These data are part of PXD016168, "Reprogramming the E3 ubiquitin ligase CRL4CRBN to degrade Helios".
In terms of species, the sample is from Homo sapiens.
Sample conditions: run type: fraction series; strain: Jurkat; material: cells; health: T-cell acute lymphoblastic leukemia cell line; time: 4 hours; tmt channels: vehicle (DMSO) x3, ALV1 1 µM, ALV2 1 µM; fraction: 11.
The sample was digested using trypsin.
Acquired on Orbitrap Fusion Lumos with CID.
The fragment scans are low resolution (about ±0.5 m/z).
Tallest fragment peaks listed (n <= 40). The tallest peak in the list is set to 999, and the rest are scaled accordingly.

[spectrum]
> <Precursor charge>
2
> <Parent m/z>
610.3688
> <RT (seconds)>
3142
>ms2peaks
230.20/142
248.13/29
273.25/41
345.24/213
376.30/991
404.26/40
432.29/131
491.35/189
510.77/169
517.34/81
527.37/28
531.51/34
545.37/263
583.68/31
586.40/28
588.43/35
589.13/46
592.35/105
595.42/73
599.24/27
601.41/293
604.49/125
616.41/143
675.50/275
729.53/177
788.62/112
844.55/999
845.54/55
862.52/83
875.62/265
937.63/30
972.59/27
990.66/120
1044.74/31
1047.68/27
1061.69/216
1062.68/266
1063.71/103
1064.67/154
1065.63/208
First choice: [+229.1629]-DSLALDK[+229.1629] 99%
PTMs: a TMT 6/10/11-plex tag on the N-terminus and a TMT 6/10/11-plex tag on K7
Chemical formula: C48[13C]8H96N10[15N]2O17
Calculated mass: 1218.7225 Da
Bond coverage: 6 of 6
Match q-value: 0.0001
Protein's organism: Homo sapiens
Observed mass: 1218.723 Da
What each peak is:
b1	345.24
y1	376.30
a2	404.26
b2	432.29
y2	491.35
a3	517.34
b3-H2O	527.37
b3	545.37
y3-H2O	586.40
a4	588.43
precursor-H2O 2+	601.41
y3	604.49
b4	616.41
y4	675.50
b5	729.53
y5	788.62
b6	844.55
b6 isotope	845.54
y6	875.62